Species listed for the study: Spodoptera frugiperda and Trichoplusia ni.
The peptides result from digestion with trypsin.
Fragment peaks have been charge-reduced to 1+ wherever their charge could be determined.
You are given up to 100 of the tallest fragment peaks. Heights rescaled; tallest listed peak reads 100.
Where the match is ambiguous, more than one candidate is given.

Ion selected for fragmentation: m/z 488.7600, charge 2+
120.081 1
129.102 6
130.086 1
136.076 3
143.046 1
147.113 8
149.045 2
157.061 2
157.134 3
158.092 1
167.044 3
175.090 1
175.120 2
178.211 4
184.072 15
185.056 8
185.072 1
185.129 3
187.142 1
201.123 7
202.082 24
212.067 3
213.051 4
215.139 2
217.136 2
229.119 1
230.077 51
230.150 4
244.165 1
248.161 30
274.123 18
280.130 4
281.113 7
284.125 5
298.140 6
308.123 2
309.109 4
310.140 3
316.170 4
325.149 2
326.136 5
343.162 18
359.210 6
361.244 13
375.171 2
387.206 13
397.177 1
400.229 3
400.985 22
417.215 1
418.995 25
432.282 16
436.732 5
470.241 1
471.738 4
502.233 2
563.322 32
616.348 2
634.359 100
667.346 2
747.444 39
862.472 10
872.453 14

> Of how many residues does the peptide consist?
Number of residues: 9.

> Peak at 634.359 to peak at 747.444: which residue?
The gap comes to 113.085. The residue that fits is leucine or isoleucine (L/I), residue mass 113.084.

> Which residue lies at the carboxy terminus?
K, lysine.

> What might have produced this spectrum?
NDIAMAITK
Reliability: high, 99%
Also possible: none found

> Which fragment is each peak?
y1-H2O (129.102); y1-NH3 (130.086); y1 (147.113); internal-IA-CO (157.134); internal-IA (185.129); internal-IT-CO (187.142); internal-DI-CO (201.123); a2 (202.082); b2-H2O (212.067); b2-NH3 (213.051); internal-IT (215.139); internal-DI (229.119); b2 (230.077); y2-H2O (230.150); y2 (248.161); internal-AMA (274.123); internal-IAM (316.170); b3-H2O (325.149); b3-NH3 (326.136); b3 (343.162); y3 (361.244); internal-IAMA (387.206); b4-NH3 (397.177); internal-MAIT (417.215); y4 (432.282); y5 (563.322); y6-H2O (616.348); y6 (634.359); y7 (747.444); y8 (862.472)

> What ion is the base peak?
Ion y6 is the peak at m/z 634.359: the last 6 residues (AMAITK), charge 1+.